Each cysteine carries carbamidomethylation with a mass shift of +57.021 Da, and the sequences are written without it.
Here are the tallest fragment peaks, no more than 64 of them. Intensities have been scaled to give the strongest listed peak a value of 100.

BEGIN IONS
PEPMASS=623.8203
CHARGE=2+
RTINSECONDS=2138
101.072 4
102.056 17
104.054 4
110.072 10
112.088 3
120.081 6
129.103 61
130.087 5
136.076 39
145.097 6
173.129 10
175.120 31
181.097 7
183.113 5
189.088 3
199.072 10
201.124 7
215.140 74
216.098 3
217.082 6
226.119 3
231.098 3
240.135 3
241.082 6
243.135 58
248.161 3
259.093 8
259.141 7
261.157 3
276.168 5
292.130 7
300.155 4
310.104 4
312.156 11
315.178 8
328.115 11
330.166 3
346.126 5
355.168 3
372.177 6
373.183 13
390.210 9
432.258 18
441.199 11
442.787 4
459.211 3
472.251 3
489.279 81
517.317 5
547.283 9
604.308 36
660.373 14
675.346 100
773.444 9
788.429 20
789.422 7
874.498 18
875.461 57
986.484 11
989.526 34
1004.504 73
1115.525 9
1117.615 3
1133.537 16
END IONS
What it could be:
1. IEESIADVNTR	0.99
Modifications: none
Monoisotopic mass: 1245.6201 Da
Precursor error: +4.8 ppm
Residues whose order the peaks leave open: I1-E2
Peak annotations: 175.120 = y1, 276.168 = y2, 390.210 = y3, 489.279 = y4, 604.308 = y5, 675.346 = y6, 788.429 = y7, 875.461 = y8, 1004.504 = y9, 243.135 = b2, 372.177 = b3, 459.211 = b4, 259.141 = y2-NH3, 373.183 = y3-NH3, 472.251 = y4-NH3, 441.199 = b4-H2O, 215.140 = a2, 173.129 = internal SI-CO, 183.113 = internal SI-H2O, 189.088 = internal ES-CO, 199.072 = internal ES-H2O, 201.124 = internal SI, 216.098 = internal NT, 217.082 = internal ES, 231.098 = internal EE-CO, 241.082 = internal EE-H2O, 259.093 = internal EE, 300.155 = internal IAD, 312.156 = internal ESI-H2O, 328.115 = internal EES-H2O, 330.166 = internal ESI, 346.126 = internal EES, 102.056 = imm(E), 112.088 = imm(R-NH3)

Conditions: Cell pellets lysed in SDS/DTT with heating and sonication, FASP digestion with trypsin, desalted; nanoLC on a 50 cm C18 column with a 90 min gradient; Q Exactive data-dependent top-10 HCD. Experimental condition: organism: Treponema sp. T19; material: cell pellet. The digest was prepared with trypsin. For these measurements the instrument was Q Exactive.